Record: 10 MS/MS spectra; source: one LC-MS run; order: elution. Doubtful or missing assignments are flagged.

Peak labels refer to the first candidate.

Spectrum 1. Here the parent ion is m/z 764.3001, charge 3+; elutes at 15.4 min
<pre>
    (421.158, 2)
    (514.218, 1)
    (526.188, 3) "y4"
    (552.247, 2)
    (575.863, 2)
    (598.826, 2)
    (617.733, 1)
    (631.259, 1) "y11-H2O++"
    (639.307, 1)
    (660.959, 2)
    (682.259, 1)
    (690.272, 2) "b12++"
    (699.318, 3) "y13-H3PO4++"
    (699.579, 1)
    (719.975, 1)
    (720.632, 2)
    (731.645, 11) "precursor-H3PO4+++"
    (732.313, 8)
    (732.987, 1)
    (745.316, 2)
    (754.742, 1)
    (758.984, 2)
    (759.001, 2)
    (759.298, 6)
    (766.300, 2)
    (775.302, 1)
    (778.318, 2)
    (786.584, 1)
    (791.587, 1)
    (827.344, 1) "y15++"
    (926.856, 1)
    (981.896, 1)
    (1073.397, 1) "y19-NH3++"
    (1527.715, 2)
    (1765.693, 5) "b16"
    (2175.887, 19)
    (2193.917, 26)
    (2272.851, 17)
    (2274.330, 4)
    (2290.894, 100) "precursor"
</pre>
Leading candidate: QRGS[Phospho]ETGSETHESDLAPS[Phospho]DK, 20% / QRGSETGSETHES[Phospho]DLAPS[Phospho]DK, 15% / QRGSETGSET[Phospho]HESDLAPS[Phospho]DK, 15%
Too few site-determining ions to place the modification firmly.

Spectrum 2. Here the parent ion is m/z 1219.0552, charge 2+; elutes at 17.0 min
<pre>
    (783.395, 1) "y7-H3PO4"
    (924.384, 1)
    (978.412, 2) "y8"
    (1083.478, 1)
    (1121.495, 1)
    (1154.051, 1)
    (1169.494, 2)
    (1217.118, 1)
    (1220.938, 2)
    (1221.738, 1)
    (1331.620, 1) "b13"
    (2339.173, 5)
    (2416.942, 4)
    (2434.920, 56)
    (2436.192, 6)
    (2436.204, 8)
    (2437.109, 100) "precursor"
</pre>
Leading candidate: TKPTQAAGPSS[Phospho]PQKPPT[Phospho]PEETK, 25% / T[Phospho]KPTQAAGPSSPQKPPT[Phospho]PEETK, 10% / TKPTQAAGPSS[Phospho]PQKPPTPEET[Phospho]K, 5% / TKPTQAAGPS[Phospho]SPQKPPT[Phospho]PEETK, 5%
Too few site-determining ions to place the modification firmly.

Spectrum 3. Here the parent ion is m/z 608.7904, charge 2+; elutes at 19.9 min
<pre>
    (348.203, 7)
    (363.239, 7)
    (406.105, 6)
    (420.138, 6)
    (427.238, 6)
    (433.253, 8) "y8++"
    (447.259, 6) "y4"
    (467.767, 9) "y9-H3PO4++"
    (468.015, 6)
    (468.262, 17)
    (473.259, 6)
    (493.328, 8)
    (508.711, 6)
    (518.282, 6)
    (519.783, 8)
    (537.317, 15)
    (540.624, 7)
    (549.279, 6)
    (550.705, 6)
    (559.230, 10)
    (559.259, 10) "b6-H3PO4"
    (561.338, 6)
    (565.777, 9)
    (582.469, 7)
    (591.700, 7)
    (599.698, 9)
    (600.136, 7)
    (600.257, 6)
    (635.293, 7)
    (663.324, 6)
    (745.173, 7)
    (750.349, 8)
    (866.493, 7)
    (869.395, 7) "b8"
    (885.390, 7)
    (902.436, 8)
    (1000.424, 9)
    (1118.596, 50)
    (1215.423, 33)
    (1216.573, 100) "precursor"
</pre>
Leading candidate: SPS[Phospho]PAHIVSNK, 45% / S[Phospho]PSPAHIVSNK, 45%
Too few site-determining ions to place the modification firmly.

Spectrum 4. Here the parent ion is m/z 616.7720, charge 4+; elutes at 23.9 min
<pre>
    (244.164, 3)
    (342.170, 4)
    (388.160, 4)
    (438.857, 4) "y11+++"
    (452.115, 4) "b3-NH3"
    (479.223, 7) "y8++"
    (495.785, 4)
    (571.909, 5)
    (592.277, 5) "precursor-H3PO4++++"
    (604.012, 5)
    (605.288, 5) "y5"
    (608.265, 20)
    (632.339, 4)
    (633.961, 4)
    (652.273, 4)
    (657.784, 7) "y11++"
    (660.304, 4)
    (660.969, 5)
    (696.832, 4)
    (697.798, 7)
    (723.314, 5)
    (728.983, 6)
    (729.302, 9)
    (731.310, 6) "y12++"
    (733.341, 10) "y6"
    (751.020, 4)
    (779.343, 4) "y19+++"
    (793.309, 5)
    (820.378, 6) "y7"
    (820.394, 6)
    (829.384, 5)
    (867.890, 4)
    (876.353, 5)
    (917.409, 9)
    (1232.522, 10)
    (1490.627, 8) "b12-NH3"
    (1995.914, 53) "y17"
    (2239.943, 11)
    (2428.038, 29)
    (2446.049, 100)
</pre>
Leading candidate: QPY[Phospho]PSRPPFDNQHSQDLDSR, 90%

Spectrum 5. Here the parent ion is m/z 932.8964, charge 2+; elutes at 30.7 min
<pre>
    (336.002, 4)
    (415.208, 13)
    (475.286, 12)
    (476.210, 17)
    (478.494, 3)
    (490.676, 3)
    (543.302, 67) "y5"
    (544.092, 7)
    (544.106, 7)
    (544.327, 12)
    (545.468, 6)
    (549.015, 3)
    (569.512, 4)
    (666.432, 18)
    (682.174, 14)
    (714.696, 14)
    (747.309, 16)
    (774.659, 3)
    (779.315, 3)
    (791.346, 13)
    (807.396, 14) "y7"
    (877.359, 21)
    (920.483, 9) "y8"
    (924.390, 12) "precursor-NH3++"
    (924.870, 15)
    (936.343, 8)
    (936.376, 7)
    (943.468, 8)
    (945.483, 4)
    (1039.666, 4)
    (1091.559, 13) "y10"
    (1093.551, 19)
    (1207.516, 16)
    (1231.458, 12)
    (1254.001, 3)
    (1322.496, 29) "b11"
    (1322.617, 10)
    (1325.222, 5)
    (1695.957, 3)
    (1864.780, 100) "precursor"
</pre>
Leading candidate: GQESEY[Phospho]GNITYPPAMK, 55% / GQES[Phospho]EYGNITYPPAMK, 35%
Too few site-determining ions to place the modification firmly.

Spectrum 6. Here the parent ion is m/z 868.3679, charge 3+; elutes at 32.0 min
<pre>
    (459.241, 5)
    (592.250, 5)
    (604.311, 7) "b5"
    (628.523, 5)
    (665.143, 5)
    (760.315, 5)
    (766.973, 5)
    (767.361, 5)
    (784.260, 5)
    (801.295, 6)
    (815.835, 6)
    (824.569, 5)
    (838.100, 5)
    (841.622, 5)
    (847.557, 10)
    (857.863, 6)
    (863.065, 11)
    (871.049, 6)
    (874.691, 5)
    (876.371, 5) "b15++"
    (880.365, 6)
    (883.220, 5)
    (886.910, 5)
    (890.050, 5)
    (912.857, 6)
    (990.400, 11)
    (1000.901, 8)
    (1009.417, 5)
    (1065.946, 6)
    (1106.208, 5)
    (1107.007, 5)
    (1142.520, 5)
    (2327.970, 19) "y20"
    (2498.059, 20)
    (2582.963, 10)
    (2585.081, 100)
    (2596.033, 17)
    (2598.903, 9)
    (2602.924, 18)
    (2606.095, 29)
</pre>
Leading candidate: QFSIQAEDERESTDDES[Phospho]NPLGR, 55%

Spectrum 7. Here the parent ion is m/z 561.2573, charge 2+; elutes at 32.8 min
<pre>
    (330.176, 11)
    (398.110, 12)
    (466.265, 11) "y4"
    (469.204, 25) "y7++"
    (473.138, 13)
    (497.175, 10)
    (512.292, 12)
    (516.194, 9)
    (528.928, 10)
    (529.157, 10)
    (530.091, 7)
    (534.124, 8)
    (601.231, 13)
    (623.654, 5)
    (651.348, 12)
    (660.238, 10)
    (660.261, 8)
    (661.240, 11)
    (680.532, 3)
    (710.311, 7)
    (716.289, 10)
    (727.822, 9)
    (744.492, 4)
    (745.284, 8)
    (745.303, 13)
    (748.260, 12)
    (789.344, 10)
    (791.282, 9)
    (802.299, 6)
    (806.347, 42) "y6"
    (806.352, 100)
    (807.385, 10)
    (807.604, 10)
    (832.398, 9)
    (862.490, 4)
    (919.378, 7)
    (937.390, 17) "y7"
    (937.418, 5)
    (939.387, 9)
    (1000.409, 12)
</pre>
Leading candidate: AIMPY[Phospho]GVYK, 80% / AIMPYGVY[Phospho]K, 5%
Too few site-determining ions to place the modification firmly.

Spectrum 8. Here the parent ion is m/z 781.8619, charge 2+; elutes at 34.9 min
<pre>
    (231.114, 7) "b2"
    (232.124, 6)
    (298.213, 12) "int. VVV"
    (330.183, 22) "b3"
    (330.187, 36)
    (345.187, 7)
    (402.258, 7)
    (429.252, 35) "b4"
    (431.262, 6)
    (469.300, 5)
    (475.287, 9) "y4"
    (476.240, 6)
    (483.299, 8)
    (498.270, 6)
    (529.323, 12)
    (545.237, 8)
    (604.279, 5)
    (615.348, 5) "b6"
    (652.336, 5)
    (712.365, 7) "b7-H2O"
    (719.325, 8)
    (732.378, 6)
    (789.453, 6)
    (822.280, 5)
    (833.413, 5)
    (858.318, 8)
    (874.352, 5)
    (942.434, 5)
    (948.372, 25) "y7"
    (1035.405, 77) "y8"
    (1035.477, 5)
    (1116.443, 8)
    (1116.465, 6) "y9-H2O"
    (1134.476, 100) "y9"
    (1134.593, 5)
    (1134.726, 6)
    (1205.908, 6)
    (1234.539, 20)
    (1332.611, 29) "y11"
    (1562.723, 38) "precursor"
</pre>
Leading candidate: MVVVVSDDY[Phospho]LQSK, 99%

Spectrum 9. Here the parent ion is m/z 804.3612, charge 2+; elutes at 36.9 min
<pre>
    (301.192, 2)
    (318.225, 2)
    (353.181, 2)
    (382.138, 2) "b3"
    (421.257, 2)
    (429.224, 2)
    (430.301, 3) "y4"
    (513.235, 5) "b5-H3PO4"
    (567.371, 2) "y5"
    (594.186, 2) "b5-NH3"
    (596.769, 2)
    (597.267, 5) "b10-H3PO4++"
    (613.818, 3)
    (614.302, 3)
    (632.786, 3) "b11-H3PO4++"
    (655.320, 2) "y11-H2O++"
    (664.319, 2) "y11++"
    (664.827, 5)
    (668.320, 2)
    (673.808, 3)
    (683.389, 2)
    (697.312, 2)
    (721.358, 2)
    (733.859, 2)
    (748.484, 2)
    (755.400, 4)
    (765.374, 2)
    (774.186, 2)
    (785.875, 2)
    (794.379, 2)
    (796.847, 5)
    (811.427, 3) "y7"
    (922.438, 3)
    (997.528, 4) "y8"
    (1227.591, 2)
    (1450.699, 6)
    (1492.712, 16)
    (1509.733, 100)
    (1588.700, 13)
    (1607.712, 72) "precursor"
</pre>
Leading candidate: S[Phospho]LTNDWEDHLAVK, 85%

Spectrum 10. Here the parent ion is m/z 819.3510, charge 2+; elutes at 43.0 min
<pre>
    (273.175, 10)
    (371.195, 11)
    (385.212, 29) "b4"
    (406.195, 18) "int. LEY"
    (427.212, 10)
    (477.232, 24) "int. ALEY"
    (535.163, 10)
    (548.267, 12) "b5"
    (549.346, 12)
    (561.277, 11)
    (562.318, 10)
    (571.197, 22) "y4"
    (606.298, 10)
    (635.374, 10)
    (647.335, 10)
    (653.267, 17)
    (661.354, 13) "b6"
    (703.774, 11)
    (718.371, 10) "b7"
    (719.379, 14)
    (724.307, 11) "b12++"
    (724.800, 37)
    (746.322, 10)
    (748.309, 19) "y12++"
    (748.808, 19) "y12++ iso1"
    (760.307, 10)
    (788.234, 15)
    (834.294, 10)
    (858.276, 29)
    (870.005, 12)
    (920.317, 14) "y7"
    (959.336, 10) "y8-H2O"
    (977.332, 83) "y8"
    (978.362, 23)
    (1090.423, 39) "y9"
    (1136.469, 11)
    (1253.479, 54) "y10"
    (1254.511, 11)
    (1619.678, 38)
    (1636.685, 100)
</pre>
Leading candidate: AALEYLGSFDHY[Phospho]AT, 99%

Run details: Sample source (organism): Homo sapiens. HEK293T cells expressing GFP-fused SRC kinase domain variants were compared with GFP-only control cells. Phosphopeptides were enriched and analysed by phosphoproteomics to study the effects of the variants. Recorded for this sample: strain: HEK293T; material: cell lysate; extract: TiO2 phosphopeptide enrichment. Protein cleavage by trypsin.